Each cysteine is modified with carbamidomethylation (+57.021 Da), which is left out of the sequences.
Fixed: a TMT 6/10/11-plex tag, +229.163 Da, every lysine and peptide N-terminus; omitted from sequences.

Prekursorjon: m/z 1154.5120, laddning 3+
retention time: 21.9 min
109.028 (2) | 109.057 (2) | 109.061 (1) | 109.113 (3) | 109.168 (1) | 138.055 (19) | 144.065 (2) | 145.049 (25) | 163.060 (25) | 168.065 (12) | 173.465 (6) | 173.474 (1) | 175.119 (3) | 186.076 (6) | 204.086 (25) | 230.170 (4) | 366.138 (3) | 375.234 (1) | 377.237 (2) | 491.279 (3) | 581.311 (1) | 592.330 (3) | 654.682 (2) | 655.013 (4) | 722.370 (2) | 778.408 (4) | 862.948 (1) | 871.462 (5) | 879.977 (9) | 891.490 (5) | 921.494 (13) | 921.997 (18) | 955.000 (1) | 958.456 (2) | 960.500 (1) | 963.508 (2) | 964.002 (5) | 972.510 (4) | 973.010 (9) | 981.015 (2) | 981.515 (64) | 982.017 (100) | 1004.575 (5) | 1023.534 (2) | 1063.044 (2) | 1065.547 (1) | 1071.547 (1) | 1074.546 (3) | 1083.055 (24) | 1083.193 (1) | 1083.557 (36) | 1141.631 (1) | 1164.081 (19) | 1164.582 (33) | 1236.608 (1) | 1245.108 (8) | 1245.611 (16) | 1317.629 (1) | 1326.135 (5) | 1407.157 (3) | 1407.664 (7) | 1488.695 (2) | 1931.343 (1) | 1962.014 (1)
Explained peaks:
175.119 y1 +R
375.234 y3 +TV
377.237 b1 +F
491.279 b2 +N
592.330 b3 +T
778.408 b4 +W
891.490 b5 +L
1004.575 b6 +L
1141.631 b7 +H
138.055 oxonium HexNAc fragment
144.065 oxonium HexNAc fragment
168.065 oxonium HexNAc-2H2O
186.076 oxonium HexNAc-H2O
204.086 oxonium HexNAc
366.138 oxonium HexHexNAc
654.682 Y1^3
722.370 Y2^3
879.977 Y0^2
981.515 Y1^2
1083.055 Y2^2
1164.081 Y3^2
1245.108 Y4^2
1326.135 Y5^2
1962.014 Y1
230.170 cleaved tag
655.013 Y1^3+i
982.017 Y1^2+i
1083.557 Y2^2+i
1164.582 Y3^2+i
1245.611 Y4^2+i
Suggested sequence: FNTWLLHN[Glycan:HexNAc2Hex8]ETVR
Assignment confidence: fairly high, 90%
Modified residues: an N-glycan of composition HexNAc2Hex8 on N8
Formula: C142[13C]4H230N23[15N]O71
Theoretical neutral mass: 3460.5229 Da
Mass error: -2.5 ppm
Explained intensity: 73%
Organism: Chaetomium thermophilum
Neutral mass: 3460.514 Da
Residues the ladder does not order: N8-E9, T10-V11

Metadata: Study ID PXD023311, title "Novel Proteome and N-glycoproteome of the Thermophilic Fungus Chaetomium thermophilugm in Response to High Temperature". Sample species: Thermochaetoides thermophila. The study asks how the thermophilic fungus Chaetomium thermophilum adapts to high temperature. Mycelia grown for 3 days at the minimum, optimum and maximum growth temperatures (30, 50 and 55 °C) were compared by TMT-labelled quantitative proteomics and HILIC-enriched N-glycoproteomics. The sample: strain: CGMCC 3.17990; material: mycelium; medium: CCM medium; time: 3 days growth; temperature: 30, 50 and 55 °C mixed in one TMT set; fraction: 16. enzyme=trypsin. Fragmentation by HCD; spectra measured on Q Exactive Plus.